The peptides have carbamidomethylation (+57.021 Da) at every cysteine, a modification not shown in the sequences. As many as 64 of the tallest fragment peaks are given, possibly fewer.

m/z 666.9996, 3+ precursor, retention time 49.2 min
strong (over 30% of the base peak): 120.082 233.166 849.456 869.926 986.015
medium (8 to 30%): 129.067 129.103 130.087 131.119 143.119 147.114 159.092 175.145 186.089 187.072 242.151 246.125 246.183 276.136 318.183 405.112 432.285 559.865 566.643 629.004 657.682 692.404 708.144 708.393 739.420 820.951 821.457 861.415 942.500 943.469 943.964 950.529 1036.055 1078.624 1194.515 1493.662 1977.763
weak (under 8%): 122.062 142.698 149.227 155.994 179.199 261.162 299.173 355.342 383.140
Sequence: IFGAECDQKEIFESVVK, probability 0.99
Elemental formula: C89H139N21O29S | Theoretical neutral mass: 1997.9768 Da | Error: +0.1 ppm | Share of listed intensity explained: 50% | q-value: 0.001 | Species: Trichoplusia ni | Neutral mass: 1997.977 Da | Order taken from the database: A4-Q8, E10-I11, F12-E13, S14-V15
Peak labels:
imm. F: 120.082
int GA: 129.067
y1-H2O: 129.103
y1-NH3: 130.087
y1: 147.114
a2: 233.166
y2: 246.183
b2: 261.162
int FGA: 276.136
b3: 318.183
int ECD: 405.112
y4: 432.285
y6: 708.393
y15-NH3++: 861.415
y15++: 869.926
y16++: 943.469
y16++ M+1: 943.964
y8: 950.529
y9: 1078.624

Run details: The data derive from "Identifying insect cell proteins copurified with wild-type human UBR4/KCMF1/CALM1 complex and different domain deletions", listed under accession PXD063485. Sample species: Trichoplusia ni. Sample conditions: strain: High Five cells; material: purified recombinant human UBR4/KCMF1/CALM1 complex with copurified insect proteins; extract: HisTrap affinity and size-exclusion purification. The proteins had been digested by trypsin. The instrument in this experiment was Orbitrap Exploris 480; ions were fragmented by HCD.